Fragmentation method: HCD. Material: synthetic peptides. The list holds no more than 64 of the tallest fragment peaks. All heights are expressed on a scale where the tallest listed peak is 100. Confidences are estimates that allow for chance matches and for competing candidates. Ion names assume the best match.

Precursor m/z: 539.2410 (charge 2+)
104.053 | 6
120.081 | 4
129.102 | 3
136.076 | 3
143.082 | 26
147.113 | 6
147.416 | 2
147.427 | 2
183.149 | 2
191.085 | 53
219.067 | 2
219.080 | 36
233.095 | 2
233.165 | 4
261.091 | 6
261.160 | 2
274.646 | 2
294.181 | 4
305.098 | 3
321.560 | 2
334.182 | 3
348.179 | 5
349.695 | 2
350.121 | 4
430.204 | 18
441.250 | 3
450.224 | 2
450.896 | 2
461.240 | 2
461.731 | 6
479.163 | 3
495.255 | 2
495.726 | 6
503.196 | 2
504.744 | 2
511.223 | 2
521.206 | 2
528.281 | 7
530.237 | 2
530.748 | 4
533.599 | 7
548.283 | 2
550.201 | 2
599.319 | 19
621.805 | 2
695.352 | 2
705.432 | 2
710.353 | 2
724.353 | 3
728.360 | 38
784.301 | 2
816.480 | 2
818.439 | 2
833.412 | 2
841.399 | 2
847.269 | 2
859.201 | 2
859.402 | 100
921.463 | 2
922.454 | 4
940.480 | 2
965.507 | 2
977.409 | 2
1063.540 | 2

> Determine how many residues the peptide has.
9 residues in total.

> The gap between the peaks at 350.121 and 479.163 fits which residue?
Peak-to-peak difference 129.042; matches glutamate (E), residue mass 129.043.

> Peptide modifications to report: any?
None.

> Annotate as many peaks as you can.
104.05 [immonium M] | 120.08 [immonium F] | 129.10 [y1-H2O] | 147.11 [y1] | 191.09 [a2] | 219.08 [b2] | 233.10 [int ME-CO] | 261.09 [int ME] | 294.18 [y2] | 350.12 [b3] | 430.20 [y7²⁺] | 441.25 [y3] | 479.16 [b4] | 495.73 [y8²⁺] | 528.28 [y4] | 530.24 [p-H2O²⁺] | 550.20 [b5] | 599.32 [y5] | 710.35 [y6-H2O] | 728.36 [y6] | 784.30 [b7] | 841.40 [y7-H2O] | 859.40 [y7]

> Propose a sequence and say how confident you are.
- SMMEASFFK (prob. 0.99)